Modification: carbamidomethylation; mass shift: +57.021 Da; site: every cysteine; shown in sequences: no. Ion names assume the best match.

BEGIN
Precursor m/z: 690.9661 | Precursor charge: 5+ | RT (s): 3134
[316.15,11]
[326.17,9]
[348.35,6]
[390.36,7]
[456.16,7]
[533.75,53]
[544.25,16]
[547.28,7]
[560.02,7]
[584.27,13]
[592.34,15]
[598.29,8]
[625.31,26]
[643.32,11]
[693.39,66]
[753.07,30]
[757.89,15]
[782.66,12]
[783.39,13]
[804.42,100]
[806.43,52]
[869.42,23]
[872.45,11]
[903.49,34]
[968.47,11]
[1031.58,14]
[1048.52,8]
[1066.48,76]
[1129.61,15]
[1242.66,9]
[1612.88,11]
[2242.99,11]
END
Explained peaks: 592.34 y5; 804.42 y7; 903.49 y8; 1031.58 y9; 693.39 y13^2+; 757.89 y14^2+; 806.43 y15^2+; 753.07 y21^3+; 326.17 b3; 869.42 b8; 968.47 b9; 1048.52 b10-17; 544.25 int. PGCTK; 547.28 int. PGYTK; 643.32 int. PGCTKV
Shortlist:
#1 VPEPGCTKVPEPGYTKVPEPGSIKVPDQGFIK	90%
Modified residues: only the fixed ones
Monoisotopic mass: 3449.7905 Da
Protein: Small proline-rich protein 3 (SPRR3, Q9UBC9)
Location: 93-124
Order taken from the database: V1-E3, P4-K8, P10-E11, P12-V17, P20-I23, P26-D27, Q28-K32

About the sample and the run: Taxon: Homo sapiens. The sample: material: urine; method: MStern blot, Q Exactive, 75 min gradient, DDA. For digestion, trypsin was used. Fragmentation was carried out by HCD.